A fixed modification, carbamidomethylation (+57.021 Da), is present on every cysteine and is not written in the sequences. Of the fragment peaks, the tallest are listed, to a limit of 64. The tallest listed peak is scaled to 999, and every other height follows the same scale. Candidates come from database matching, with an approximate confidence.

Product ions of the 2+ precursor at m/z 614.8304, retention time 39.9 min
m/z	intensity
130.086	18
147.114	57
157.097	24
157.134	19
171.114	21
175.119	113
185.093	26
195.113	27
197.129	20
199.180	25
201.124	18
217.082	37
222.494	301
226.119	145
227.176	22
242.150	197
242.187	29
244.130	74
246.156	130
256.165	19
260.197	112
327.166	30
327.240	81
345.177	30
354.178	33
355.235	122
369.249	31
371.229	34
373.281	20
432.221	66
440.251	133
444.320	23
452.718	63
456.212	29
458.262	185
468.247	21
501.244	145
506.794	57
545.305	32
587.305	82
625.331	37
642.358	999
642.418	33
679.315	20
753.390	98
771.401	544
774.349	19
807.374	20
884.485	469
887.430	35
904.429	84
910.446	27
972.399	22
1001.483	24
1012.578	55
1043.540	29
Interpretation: TDKLEPLGEAR
Probability correct: 0.99
Molecular formula: C52H89N15O19; Monoisotopic mass: 1227.6459 Da; Error: +0.3 ppm; Protein match: Glyoxysomal fatty acid beta-oxidation multifunctional protein MFP-a (KK1_004404, A0A151STI5); Protein positions: 212-222; Taxon: Cajanus cajan; Observed mass: 1227.646 Da
Labelled peaks: y1 at 175.119; y2 at 246.156; y4 at 432.221; y5 at 545.305; y6 at 642.358; y7 at 771.401; y8 at 884.485; y9 at 1012.578; y9²⁺ at 506.794; b2 at 217.082; b3 at 345.177; b4 at 458.262; b5 at 587.305; y6-NH3 at 625.331; y7-H2O at 753.390; b3-H2O at 327.166; b4-H2O at 440.251; LG internal at 171.114; KL internal at 242.187; DK internal at 244.130; KLE internal at 371.229; PLGEA internal at 468.247
Probable co-eluting peptide: EVPPQEFNNR [z=2] - y5 at 679.315; y6 at 807.374; y7 at 904.429; y8 at 1001.483

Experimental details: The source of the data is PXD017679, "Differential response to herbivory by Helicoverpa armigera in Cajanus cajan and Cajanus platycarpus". Species sampled: Cajanus cajan. Sample details: material: leaf. Proteins were cut into peptides with trypsin. Measured on Q Exactive HF.